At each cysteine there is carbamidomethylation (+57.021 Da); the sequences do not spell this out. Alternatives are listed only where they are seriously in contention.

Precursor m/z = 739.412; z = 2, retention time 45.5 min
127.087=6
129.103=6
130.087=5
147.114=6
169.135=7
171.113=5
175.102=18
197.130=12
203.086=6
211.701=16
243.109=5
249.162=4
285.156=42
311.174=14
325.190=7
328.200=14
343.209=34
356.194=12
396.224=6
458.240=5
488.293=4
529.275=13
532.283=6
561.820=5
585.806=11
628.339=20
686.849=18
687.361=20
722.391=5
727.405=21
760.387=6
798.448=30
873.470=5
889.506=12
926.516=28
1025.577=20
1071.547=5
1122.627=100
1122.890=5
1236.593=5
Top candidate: LGNAPVQAVVADAPR
Conf.: 99%
Mods: none; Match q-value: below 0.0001; Organism: Brucella abortus; Residues the ladder does not order: L1-G2, A13-R15
Fragment annotation: 1122.627 [y11+]; 285.156 [b3+]; 343.209 [y3+]; 798.448 [y8+]; 926.516 [y9+]; 727.405 [y7+]; 628.339 [y6+]; 1025.577 [y10+]; 328.200 [a4+]; 529.275 [y5+]; 356.194 [b4+]; 197.130 [int(PV)]; 169.135 [int(PV-CO)]; 325.190 [int(PVQ)]; 396.224 [int(APVQ)]; 458.240 [y4+]; 243.109 [int(GNA)]; 171.113 [b2+]; 561.820 [y11++]

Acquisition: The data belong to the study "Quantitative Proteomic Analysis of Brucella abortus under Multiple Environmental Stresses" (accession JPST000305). The sample was taken from Brucella abortus. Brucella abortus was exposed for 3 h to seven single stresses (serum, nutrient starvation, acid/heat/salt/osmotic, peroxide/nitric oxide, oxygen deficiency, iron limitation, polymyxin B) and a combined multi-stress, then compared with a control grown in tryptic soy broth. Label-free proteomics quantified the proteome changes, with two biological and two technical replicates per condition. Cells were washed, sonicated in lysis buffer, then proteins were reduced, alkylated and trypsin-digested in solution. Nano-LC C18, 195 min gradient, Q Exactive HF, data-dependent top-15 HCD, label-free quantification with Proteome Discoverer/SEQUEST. Recorded for this sample: strain: 104-M; material: cells. The peptides come from proteins digested with trypsin.